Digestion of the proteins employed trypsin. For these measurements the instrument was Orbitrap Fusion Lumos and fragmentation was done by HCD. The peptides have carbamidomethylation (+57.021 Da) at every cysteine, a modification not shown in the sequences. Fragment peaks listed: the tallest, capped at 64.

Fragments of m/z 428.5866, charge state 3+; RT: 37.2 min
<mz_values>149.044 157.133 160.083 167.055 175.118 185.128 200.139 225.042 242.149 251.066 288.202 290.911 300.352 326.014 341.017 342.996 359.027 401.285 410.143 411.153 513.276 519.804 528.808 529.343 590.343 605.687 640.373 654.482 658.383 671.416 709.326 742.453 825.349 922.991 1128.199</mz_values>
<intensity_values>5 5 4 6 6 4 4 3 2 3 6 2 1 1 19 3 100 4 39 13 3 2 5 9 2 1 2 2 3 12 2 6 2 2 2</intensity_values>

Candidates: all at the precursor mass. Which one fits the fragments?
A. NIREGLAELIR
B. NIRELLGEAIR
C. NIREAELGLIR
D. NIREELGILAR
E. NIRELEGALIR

Answer: E, NIRELEGALIR.

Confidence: 99%
Interpreted peaks: y1 = 175.118 | a2 = 200.139 | y2 = 288.202 | y3 = 401.285 | b4 = 513.276 | y9-H2O++ = 519.804 | y9++ = 528.808 | y5 = 529.343 | y6-H2O = 640.373 | y6 = 658.383